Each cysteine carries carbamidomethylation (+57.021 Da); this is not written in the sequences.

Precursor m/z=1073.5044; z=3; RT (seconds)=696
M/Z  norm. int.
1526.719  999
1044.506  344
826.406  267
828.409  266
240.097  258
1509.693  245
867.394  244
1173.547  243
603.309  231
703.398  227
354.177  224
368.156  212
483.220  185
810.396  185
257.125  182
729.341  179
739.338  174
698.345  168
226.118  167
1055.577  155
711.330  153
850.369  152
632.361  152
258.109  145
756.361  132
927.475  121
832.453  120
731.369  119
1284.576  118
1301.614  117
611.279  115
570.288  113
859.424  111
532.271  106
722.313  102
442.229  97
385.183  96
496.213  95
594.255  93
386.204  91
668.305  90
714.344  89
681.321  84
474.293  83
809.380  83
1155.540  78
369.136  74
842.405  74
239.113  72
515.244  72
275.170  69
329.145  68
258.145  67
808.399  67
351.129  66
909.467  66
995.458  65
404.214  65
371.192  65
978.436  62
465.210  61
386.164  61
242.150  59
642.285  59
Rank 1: LAEQQQQPQQEQQQPQQEGQQQAQEQK
Assignment confidence: 99%
Chemical formula: C130H208N44O52
Calculated mass: 3217.4984 Da
Mass error: -2.2 ppm
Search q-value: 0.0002
Protein: Neurofilament heavy polypeptide (LOC725960, A0A7M7FZR7)
Position in protein: 126-152
Fragment assignments: y2 +QK 275.170, y3 +E 404.214, y4 +Q 532.271, y5 +A 603.309, y6 +Q 731.369, y7 +Q 859.424, y9 +GQ 1044.506, y10 +E 1173.547, y11 +Q 1301.614, y13 +PQ 1526.719, b4 442.229, b5 +Q 570.288, b6 +Q 698.345, b7 +Q 826.406, y2-NH3 258.145, y3-H2O 386.204, y4-NH3 515.244, y6-NH3 714.344, y7-NH3 842.405, y10-H2O 1155.540, y11-NH3 1284.576, y13-NH3 1509.693, b6-NH3 681.321, b7-H2O 808.399, b7-NH3 809.380, int(QP) 226.118, int(EQ-H2O) 240.097, int(QQ) 257.125, int(EQ) 258.109, int(AEQ) 329.145, int(QQP) 354.177, int(EQQ-H2O) 368.156, int(QQQ) 385.183, int(EQQ) 386.164, int(PQQE) 483.220, int(PQQEQ) 611.279, int(PQQEQQ) 739.338

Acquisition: This one is from Apis mellifera. The digest was prepared with trypsin. The mass spectrometer was Q Exactive.